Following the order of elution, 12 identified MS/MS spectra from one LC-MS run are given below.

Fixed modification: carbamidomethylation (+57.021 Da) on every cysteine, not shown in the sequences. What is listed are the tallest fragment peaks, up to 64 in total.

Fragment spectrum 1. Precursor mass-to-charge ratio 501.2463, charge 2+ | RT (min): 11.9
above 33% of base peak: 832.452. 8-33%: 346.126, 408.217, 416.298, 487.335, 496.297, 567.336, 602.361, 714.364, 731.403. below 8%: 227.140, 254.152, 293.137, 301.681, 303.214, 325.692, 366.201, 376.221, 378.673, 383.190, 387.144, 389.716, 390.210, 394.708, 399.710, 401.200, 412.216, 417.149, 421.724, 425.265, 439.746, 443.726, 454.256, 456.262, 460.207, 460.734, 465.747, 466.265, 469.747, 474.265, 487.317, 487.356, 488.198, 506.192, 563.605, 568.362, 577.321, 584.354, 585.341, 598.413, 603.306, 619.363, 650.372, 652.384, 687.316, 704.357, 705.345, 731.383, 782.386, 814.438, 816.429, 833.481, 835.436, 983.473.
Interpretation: DATM(+15.99)AALHR
Probability correct: 90%
Next best: none
Matched intensity: 15%
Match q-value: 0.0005
Protein: Phosphonates import ATP-binding protein PhnC (phnC, Q9AB70)
Protein positions: 132-140
Labelled peaks: {"408.217": "y7++", "417.149": "b4-H2O", "425.265": "y3", "443.726": "y8++", "496.297": "y4", "506.192": "b5", "567.336": "y5", "650.372": "y6-CH4SO", "714.364": "y6"}
Another precursor seems to contribute: AVTEDAIRK (2+, m/z 501.78): y2 303.214, b4 401.200, y3 416.298, y4 487.335, y5 602.361, y6 731.403, y7 832.452

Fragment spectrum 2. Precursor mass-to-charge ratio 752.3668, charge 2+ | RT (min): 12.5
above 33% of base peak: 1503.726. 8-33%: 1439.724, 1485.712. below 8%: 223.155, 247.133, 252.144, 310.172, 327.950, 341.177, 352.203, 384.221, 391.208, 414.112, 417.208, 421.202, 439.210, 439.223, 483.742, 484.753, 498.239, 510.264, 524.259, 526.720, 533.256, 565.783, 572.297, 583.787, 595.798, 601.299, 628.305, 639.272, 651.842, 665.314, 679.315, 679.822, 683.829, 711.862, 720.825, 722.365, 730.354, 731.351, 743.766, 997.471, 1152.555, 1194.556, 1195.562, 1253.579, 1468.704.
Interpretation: HLTTHGM(+15.99)TVAEYK
Probability correct: 90%
Next best: none
Matched intensity: 62%
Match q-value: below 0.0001
Protein: ROS/MUCR transcriptional regulator MucR1 (mucR1, A0A0H3C569)
Protein positions: 86-98
Labelled peaks: {"223.155": "a2", "310.172": "y2", "352.203": "b3", "421.202": "y3-H2O", "439.210": "b8-H2O++", "439.223": "y3", "510.264": "y4", "524.259": "b10-H2O++", "533.256": "b10++", "572.297": "b5-H2O", "651.842": "y12-CH4SO++", "679.315": "b12++", "679.822": "b12++ isotope", "683.829": "y12++", "1152.555": "y10", "1194.556": "b11", "1253.579": "y11", "1503.726": "parent"}

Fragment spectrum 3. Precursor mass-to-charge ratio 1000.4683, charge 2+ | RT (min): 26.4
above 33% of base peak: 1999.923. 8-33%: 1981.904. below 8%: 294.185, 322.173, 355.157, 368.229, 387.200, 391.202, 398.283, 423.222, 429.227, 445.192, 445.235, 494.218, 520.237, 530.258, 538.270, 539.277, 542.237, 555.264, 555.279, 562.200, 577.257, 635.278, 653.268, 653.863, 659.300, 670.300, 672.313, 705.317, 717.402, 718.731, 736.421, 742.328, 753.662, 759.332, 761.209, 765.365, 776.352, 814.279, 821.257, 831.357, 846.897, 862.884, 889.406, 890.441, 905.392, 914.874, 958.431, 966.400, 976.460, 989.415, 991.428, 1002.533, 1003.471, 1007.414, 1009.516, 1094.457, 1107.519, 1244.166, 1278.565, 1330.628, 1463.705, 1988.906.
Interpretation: QPLTDDPQESLAQGESER
Probability correct: 90%
Next best: none
Matched intensity: 57%
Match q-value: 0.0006
Protein: Putative pyruvate, phosphate dikinase regulatory protein (CC_0001, Q9AC59)
Protein positions: 18-35
Labelled peaks: {"322.173": "b3-NH3", "423.222": "b4-NH3", "520.237": "y4", "555.279": "b5", "577.257": "y5", "653.268": "b6-NH3", "670.300": "b6", "705.317": "y6", "759.332": "y7-NH3", "776.352": "y7", "831.357": "y15++", "976.460": "y9", "1007.414": "b9-NH3", "1094.457": "b10-NH3", "1278.565": "b12-NH3", "1330.628": "y12", "1999.923": "parent"}

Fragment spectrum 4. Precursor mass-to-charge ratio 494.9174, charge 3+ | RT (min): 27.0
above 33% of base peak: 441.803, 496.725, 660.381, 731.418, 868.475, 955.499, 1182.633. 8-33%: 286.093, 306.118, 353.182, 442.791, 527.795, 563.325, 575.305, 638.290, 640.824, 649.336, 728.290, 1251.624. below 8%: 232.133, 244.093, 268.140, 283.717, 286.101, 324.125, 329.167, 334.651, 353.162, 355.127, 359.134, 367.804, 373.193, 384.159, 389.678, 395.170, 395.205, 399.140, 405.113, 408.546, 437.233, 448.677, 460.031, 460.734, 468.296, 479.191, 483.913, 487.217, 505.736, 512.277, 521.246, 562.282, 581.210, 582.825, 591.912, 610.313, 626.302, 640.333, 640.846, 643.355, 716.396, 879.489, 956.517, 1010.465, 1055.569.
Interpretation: GQDGAVSHAPAFLGR
Probability correct: 99%
Next best: none
Matched intensity: 49%
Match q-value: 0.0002
Protein: DUF4167 domain-containing protein (CCNA_00920, A0A0H3C6N5)
Protein positions: 302-316
Labelled peaks: {"244.093": "int(QD)", "395.205": "int(AVSH)", "527.795": "y10++", "563.325": "y5", "582.825": "y12-H2O++", "626.302": "b13++", "640.333": "y13-H2O++", "640.824": "y13-NH3++", "643.355": "y6-NH3", "649.336": "y13++", "660.381": "y6", "731.418": "y7", "868.475": "y8", "955.499": "y9", "1182.633": "y12", "1251.624": "b13"}

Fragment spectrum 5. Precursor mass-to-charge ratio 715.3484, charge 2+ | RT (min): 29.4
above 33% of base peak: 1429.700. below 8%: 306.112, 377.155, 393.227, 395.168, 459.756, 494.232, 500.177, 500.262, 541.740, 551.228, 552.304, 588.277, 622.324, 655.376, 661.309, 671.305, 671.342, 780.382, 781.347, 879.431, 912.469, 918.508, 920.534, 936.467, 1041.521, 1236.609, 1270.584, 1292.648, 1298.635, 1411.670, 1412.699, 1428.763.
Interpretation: HGEAVGVGMAQAFR
Probability correct: 90%
Next best: none
Matched intensity: 71%
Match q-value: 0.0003
Protein: 3-dehydroquinate synthase (aroB, B8H332)
Protein positions: 268-281
Labelled peaks: {"377.155": "b4-H2O", "393.227": "y3", "395.168": "b4", "494.232": "b5", "780.382": "y7", "936.467": "y9", "1292.648": "y13", "1429.700": "parent"}

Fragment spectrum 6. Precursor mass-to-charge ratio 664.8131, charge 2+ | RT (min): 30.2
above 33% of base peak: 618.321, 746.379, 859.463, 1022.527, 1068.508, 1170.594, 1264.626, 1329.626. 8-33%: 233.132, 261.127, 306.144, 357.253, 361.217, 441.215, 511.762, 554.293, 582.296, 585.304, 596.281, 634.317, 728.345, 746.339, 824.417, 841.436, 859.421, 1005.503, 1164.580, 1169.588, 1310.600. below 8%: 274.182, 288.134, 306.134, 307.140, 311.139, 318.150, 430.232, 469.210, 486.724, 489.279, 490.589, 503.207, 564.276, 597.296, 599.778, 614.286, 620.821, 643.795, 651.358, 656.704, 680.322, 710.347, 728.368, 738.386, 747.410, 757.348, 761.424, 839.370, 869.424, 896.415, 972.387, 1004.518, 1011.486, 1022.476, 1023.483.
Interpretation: M(+15.99)IGGESSFM(+15.99)PLK
Probability correct: 90%
Next best: none
Matched intensity: 16%
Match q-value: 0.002
Protein: Protein translocase subunit SecY (secY, A0A0H3C710)
Protein positions: 260-271
Labelled peaks: {"233.132": "a2", "261.127": "b2", "318.150": "b3", "357.253": "y3", "582.296": "y11-H2O++", "651.358": "y5", "738.386": "y6", "761.424": "y7-CH4SO", "972.387": "b9", "1011.486": "y9", "1068.508": "y10", "1164.580": "y11-NH3"}

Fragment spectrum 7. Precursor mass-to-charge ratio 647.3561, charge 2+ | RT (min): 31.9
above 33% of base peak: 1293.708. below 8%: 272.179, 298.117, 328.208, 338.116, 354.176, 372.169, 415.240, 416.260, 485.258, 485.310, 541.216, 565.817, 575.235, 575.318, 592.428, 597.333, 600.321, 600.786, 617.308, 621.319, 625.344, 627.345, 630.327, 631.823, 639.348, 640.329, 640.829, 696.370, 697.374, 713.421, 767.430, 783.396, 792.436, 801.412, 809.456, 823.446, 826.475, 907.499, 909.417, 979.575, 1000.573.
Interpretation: WQGLLTYTRR
Probability correct: 90%
Next best: none
Matched intensity: 68%
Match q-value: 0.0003
Protein: TonB-dependent outer membrane channel HutA (hutA, A0A0H3CA06)
Protein positions: 216-225
Labelled peaks: {"298.117": "b2-NH3", "372.169": "b3", "415.240": "y3-NH3", "485.258": "b4", "696.370": "y5", "792.436": "y6-NH3", "809.456": "y6", "979.575": "y8", "1293.708": "parent"}

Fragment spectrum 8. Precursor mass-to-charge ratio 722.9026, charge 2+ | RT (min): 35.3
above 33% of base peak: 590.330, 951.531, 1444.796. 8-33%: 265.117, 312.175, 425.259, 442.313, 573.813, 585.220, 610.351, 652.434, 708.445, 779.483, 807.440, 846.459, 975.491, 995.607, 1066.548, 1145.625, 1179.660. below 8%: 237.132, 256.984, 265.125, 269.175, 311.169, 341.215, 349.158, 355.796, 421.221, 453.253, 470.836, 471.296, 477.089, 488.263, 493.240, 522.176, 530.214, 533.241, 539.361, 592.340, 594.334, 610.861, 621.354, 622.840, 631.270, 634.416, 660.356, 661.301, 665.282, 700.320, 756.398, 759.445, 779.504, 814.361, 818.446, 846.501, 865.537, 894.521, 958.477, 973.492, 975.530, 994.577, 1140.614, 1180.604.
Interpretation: LSVGLESVEDLKR
Probability correct: 90%
Next best: none
Matched intensity: 27%
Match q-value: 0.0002
Protein: O-succinylhomoserine sulfhydrylase (metZ, A0A0H3C9I9)
Protein positions: 373-385
Labelled peaks: {"488.263": "y8++", "622.840": "y11++", "660.356": "y5", "759.445": "y6", "846.459": "y7", "958.477": "y8-NH3", "975.491": "y8", "1145.625": "y10", "1444.796": "parent"}

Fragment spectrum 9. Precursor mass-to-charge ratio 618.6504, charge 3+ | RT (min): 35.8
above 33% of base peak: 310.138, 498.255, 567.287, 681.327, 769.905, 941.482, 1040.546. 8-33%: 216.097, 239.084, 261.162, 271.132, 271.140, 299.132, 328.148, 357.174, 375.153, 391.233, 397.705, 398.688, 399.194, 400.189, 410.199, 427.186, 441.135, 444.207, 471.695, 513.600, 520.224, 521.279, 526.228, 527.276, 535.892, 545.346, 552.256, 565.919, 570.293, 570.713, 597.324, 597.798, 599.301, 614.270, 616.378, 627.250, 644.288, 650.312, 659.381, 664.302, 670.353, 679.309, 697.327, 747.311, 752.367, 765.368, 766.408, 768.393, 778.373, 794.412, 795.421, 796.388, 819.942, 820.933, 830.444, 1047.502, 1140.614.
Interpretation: AGSTPTEAVVFLNPDHAK
Probability correct: 90%
Next best: none
Matched intensity: 42%
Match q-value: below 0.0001
Protein: Low-specificity L-threonine aldolase (CCNA_03190, A0A0H3CBP0)
Protein positions: 209-226
Labelled peaks: {"216.097": "b3", "299.132": "b4-H2O", "310.138": "int(PTE-H2O)", "328.148": "int(PTE)", "397.705": "y7++", "498.255": "int(PTEAV)", "567.287": "y5", "597.324": "y11-NH3++", "644.288": "b7", "664.302": "y6-NH3", "670.353": "y12++", "681.327": "y6", "794.412": "y7", "796.388": "b9-H2O", "941.482": "y8", "1040.546": "y9"}

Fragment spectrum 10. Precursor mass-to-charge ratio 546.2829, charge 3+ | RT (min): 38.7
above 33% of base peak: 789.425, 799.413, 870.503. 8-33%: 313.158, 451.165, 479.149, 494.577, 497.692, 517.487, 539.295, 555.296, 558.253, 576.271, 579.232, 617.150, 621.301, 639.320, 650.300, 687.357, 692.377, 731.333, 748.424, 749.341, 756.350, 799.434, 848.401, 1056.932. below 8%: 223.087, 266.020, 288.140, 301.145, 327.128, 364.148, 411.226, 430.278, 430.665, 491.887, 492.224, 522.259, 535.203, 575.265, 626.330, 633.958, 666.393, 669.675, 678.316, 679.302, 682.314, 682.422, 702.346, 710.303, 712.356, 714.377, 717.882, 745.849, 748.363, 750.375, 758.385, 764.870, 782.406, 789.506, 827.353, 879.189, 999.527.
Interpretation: AVYEGTQVPFDAAIR
Probability correct: 90%
Next best: none
Matched intensity: 23%
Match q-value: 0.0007
Protein: Multifunctional fatty acid oxidation complex subunit alpha FadJ (CCNA_00074, A0A0H3C4F3)
Protein positions: 265-279
Labelled peaks: {"430.278": "y4", "692.377": "y6", "731.333": "b7-H2O", "749.341": "b7", "789.425": "y7", "848.401": "b8", "999.527": "y9-NH3"}

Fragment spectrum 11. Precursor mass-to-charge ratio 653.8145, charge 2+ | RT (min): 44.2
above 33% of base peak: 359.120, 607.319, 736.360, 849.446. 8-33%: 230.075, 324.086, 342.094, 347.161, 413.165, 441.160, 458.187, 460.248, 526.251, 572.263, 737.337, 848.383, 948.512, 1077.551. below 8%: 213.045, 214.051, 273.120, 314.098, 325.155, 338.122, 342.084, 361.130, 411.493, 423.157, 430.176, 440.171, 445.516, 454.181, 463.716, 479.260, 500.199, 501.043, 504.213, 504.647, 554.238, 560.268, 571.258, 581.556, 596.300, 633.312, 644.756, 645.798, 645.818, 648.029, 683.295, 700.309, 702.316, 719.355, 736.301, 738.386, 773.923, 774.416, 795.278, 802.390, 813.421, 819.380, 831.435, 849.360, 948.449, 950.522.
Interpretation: DNEVLEFIGDR
Probability correct: 99%
Next best: none
Matched intensity: 69%
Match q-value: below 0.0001
Protein: Ribonuclease 3 (rnc, B8H627)
Protein positions: 43-53
Labelled peaks: {"230.075": "b2", "273.120": "y2-NH3", "342.094": "b3-NH3", "347.161": "y3", "359.120": "b3", "440.171": "b4-H2O", "441.160": "b4-NH3", "458.187": "b4", "460.248": "y4", "554.238": "b5-NH3", "596.300": "y10++", "607.319": "y5", "683.295": "b6-NH3", "700.309": "b6", "736.360": "y6", "831.435": "y7-H2O", "849.446": "y7", "948.512": "y8", "1077.551": "y9"}

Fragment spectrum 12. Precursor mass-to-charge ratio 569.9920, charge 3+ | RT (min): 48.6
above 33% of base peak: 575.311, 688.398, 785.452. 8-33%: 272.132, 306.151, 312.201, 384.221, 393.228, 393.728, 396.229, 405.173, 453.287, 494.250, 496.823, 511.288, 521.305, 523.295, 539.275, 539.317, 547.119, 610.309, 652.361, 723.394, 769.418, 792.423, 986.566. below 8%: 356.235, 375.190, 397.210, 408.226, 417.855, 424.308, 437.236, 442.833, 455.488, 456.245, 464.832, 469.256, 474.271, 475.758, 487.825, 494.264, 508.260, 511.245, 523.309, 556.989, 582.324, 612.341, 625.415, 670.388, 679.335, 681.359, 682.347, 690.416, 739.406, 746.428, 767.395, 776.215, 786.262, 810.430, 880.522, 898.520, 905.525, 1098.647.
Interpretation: AAEPAVALSIPLTVEAR
Probability correct: 99%
Next best: none
Matched intensity: 49%
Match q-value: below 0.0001
Protein: DNA polymerase I (polA, A0A0H3CCK5)
Protein positions: 938-954
Labelled peaks: {"375.190": "y3", "384.221": "y7-H2O++", "393.228": "y7++", "456.245": "y4-H2O", "474.271": "y4", "539.275": "b6", "539.317": "int(PAVALS)", "575.311": "y5", "582.324": "a7", "610.309": "b7", "670.388": "y13++", "688.398": "y6", "723.394": "b8", "785.452": "y7", "792.423": "b9-H2O", "810.430": "b9", "880.522": "y8-H2O", "898.520": "y8", "905.525": "b10-H2O", "1098.647": "y10"}

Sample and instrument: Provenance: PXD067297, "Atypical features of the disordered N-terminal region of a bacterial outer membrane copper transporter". Sample species: Caulobacter vibrioides NA1000. Cleaved with trypsin. MS/MS acquired on timsTOF Pro.